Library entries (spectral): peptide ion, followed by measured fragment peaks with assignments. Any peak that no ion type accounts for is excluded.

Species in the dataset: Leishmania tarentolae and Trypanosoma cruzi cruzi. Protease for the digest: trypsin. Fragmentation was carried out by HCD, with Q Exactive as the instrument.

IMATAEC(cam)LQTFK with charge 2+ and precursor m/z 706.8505
(101.071, 23)(imm Q) (104.053, 97)(imm M) (120.081, 32)(imm F) (129.102, 116)(y1-H2O) (130.087, 57)(y1-NH3) (133.043, 44)(imm C(cam)) (145.097, 73)(internal AT-CO) (147.113, 70)(y1)
(155.081, 45)(internal AT-H2O) (173.092, 114)(internal AT) (175.090, 36)(internal MA-CO) (203.085, 61)(internal MA) (217.137, 1000)(a2) (245.132, 479)(b2) (274.121, 22)(internal C(cam)L) (286.122, 36)(internal MAT-H2O)
(294.181, 65)(y2) (302.135, 25)(internal TAE) (304.133, 33)(internal MAT) (316.169, 113)(b3) (395.228, 92)(y3) (399.207, 29)(b4-H2O) (417.216, 26)(b4) (488.252, 24)(b5)
(505.280, 32)(y4-H2O) (506.262, 28)(y4-NH3) (523.291, 66)(y4) (636.371, 58)(y5) (796.404, 111)(y6) (925.447, 143)(y7) (996.487, 178)(y8) (1097.533, 196)(y9)
(1150.545, 39)(y10-H2O) (1168.566, 312)(y10) (1299.595, 55)(y11)
Match probability: 99%